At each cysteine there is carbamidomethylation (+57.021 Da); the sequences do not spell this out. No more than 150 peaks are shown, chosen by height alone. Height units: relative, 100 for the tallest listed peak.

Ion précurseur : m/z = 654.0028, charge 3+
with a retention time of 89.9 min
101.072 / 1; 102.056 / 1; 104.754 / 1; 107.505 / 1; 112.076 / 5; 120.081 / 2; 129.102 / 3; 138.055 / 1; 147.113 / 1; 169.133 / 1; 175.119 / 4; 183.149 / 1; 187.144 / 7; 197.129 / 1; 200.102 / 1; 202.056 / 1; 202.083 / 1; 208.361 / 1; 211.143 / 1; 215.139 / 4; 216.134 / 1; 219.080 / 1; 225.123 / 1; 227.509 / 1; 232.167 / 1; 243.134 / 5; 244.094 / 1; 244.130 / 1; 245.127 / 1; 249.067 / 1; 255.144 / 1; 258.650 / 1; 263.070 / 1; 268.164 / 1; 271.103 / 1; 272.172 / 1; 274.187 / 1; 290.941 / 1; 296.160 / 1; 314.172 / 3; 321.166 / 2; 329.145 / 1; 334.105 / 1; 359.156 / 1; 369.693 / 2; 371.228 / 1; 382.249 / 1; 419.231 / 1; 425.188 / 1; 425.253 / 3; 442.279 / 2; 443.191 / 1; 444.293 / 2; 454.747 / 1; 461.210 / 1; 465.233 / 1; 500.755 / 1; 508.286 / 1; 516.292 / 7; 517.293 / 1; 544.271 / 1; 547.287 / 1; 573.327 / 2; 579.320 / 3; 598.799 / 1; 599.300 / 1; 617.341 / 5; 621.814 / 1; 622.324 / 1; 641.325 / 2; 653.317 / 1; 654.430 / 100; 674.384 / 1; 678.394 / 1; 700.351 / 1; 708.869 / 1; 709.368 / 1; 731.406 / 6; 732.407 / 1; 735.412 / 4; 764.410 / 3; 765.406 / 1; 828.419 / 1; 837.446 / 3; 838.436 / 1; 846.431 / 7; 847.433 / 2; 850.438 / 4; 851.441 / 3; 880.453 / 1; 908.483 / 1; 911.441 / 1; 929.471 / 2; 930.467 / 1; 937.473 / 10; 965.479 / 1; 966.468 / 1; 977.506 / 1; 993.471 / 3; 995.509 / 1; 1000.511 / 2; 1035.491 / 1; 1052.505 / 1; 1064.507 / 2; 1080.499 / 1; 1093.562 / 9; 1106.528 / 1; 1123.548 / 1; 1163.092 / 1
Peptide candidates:
1) SKAQEPPVASNSFTPFPR (confident, 99%)
Modifications: none; Formula: C88H134N24O27; Calculated monoisotopic mass: 1958.9850 Da; Explained intensity: 18%; Protein: Dihydrolipoyllysine-residue succinyltransferase component of 2-oxoglutarate dehydrogenase complex, mitochondrial (KGD2, P19262); Protein positions: 216-233; Termini: one end was not made by the enzyme; Order not shown by the fragments: S1-K2, A3-E5, N11-S12, P15-F16
Identified fragments: 175.119 y1, 272.172 y2, 516.292 y4, 258.650 y4²⁺, 617.341 y5, 764.410 y6, 965.479 y8, 1052.505 y9, 1123.548 y10, 708.869 y13²⁺, 216.134 b2, 544.271 b5, 641.325 b6, 321.166 b6²⁺, 369.693 b7²⁺, 837.446 b8, 419.231 b8²⁺, 908.483 b9, 454.747 b9²⁺, 995.509 b10, 598.799 b12²⁺, 255.144 y2-NH3, 1035.491 y9-NH3, 1106.528 y10-NH3, 700.351 y13-NH3²⁺, 828.419 y15-H2O²⁺, 977.506 b10-H2O, 268.164 internal PVA, 329.145 internal AQE, 101.072 imm Q, 102.056 imm E, 120.081 imm F, 517.293 y4 M+1, 599.300 b12²⁺ M+1, 709.368 y13²⁺ M+1

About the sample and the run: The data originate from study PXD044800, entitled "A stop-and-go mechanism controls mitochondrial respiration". The sample under study is from Saccharomyces cerevisiae. Sample details: material: mitochondria. The peptides result from digestion with trypsin. Run on Orbitrap Exploris 480.